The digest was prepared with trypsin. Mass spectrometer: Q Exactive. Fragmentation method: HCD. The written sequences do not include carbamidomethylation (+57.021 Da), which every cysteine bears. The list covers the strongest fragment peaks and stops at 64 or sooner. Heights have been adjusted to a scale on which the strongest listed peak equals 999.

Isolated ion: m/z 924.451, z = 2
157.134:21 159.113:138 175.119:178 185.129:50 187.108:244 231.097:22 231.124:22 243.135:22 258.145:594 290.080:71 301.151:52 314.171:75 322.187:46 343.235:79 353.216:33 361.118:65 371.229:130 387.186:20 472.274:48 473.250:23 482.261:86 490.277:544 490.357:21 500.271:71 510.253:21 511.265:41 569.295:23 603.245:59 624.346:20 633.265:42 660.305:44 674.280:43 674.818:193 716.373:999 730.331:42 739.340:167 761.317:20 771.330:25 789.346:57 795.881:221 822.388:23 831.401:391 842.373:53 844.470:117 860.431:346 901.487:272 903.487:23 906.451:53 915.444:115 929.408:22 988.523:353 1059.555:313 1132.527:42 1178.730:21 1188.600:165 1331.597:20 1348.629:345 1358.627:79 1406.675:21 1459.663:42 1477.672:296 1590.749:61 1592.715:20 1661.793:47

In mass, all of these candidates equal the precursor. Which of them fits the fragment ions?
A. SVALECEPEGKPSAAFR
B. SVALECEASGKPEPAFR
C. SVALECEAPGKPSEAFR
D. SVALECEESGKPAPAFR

Best fit: B

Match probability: 0.99
Matched peaks:
157.134	int AL-CO
159.113	a2
175.119	y1
185.129	int AL
187.108	b2
243.135	int LE
258.145	b3
290.080	int EC
314.171	int ALE
322.187	y2
343.235	a4
353.216	b4-H2O
361.118	int CEA
371.229	b4
472.274	a5
473.250	y4-NH3
482.261	b5-H2O
490.277	y4
500.271	b5
660.305	b6
674.818	y12²⁺
716.373	y6
730.331	y13-H2O²⁺
739.340	y13²⁺
771.330	b7-H2O
789.346	b7
795.881	y14²⁺
822.388	y15-H2O²⁺
831.401	y15²⁺
842.373	b8-H2O
844.470	y7
901.487	y8
915.444	precursor-H2O²⁺
929.408	b9-H2O
988.523	y9
1059.555	y10
1132.527	b11
1188.600	y11
1331.597	y12-NH3
1348.629	y12
1358.627	b13
1459.663	y13-H2O
1477.672	y13
1590.749	y14
1661.793	y15